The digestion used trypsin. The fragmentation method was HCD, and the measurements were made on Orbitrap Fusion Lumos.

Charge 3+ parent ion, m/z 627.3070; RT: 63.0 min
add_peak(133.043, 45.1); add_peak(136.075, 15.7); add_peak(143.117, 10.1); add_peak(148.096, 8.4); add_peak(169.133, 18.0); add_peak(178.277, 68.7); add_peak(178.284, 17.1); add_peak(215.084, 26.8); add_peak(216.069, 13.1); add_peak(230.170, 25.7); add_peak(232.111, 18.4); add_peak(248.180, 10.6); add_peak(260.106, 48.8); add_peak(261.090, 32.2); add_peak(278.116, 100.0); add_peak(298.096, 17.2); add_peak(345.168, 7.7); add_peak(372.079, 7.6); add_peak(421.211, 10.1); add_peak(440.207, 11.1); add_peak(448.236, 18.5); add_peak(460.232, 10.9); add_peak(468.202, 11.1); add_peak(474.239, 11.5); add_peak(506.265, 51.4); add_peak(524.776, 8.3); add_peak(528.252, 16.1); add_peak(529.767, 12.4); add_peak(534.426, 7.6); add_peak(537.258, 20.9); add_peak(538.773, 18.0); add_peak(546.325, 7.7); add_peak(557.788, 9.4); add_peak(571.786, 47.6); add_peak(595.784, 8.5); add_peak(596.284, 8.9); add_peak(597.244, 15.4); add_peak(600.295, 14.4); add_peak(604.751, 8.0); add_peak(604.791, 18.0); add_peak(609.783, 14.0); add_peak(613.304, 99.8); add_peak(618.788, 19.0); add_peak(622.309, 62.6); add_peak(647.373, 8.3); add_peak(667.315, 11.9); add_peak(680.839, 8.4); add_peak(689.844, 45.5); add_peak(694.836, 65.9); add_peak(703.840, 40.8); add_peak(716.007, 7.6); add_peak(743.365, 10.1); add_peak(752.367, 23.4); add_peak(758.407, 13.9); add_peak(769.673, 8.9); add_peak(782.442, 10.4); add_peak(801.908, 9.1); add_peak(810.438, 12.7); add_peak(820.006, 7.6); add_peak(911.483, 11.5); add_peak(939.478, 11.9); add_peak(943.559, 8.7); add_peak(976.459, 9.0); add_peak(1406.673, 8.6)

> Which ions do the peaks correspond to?
y2 278.12, b9-18^2 613.30, b10-18^2 694.84, b9^2 622.31, b7^2 506.27, y2-18 260.11, b8^2 571.79, imm C(cam) 133.04, b10^2 703.84, tag ion 230.17, b11^2 752.37, internal C(cam)H 298.10, imm Y 136.08, b5 597.24, y4 474.24, b4 468.20, a4 440.21, b11-18^2 743.37, a2 143.12, b12^2 801.91, b10 1406.67, internal GK(tmt)MT 647.37, internal GK(tmt)M 546.33

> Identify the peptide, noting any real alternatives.
AVC(cam)HEGK(tmt)MTYPVC(cam)V (confidence 0.99)

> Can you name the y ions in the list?
y2 and y4.

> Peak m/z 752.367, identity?
mz=752.367; ion=b11^2; description=the first 11 residues (AVCHEGKMTYP), charge 2+

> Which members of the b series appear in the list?
b4, b5, b7, b8, b9, b10, b11 and b12.